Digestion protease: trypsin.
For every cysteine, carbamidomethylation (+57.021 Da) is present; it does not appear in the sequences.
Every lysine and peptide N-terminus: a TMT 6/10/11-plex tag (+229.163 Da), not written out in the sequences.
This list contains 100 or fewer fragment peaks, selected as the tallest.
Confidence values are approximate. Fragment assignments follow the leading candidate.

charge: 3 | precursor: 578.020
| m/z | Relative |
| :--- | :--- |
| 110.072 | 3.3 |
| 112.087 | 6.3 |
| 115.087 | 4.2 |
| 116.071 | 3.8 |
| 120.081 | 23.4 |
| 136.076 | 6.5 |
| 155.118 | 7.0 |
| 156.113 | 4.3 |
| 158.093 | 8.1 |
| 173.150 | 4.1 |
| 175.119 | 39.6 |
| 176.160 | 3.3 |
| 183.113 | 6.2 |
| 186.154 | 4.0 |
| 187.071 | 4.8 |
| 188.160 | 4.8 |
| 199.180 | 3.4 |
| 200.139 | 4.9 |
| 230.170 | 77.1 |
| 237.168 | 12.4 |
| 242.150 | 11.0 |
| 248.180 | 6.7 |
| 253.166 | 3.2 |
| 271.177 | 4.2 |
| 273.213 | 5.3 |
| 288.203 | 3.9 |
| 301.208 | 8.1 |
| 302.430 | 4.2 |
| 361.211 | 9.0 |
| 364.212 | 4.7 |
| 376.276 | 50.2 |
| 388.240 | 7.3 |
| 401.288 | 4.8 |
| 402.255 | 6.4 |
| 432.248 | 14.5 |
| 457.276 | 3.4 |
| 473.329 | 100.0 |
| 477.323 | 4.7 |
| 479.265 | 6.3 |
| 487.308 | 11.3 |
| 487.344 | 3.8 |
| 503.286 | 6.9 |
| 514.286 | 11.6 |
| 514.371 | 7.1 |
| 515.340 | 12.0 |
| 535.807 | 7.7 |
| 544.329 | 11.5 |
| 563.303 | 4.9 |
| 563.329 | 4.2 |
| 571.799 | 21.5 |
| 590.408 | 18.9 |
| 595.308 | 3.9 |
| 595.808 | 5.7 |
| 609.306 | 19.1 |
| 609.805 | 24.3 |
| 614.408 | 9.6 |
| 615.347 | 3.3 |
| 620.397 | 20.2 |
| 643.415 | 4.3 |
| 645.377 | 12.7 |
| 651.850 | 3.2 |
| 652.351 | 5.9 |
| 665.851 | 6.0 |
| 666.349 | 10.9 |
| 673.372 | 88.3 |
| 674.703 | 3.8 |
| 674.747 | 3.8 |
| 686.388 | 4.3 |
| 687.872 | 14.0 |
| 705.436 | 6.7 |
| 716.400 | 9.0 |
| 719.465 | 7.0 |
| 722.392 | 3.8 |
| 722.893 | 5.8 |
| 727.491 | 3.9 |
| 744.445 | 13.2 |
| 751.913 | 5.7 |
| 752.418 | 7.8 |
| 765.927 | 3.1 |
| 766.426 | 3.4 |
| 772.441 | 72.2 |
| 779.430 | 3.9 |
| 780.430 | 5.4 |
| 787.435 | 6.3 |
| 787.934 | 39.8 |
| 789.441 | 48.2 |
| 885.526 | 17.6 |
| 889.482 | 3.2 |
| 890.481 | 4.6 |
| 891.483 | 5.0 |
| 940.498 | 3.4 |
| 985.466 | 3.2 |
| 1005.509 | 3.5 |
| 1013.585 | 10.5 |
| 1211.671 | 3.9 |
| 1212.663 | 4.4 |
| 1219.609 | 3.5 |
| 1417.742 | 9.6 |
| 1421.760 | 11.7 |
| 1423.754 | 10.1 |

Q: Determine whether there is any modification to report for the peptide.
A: None to report.

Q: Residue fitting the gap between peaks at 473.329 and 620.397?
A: Observed difference: 147.068. Matching residue: phenylalanine (F). Residue mass: 147.068.

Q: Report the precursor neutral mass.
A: 1731.038 Da, the result of (m/z minus 1.00728) times 3.

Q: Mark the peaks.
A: {"376.276": "y1", "473.329": "y2", "237.168": "y2^2", "620.397": "y3", "719.465": "y4", "388.240": "b2", "487.308": "b3", "544.329": "b4", "673.372": "b5", "772.441": "b6", "885.526": "b7", "1013.585": "b8", "645.377": "a5", "744.445": "a6", "120.081": "Imm-F", "230.170": "cleaved tag"}

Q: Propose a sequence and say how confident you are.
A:
- GTVGEVLQVFPK | 99%

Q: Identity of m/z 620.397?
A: m/z 620.397 is assigned as y3, that is, the last 3 residues (FPK), charge 1+.

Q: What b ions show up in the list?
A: b2, b3, b4, b5, b6, b7 and b8.

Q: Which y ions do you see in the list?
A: y1, y2, y3 and y4.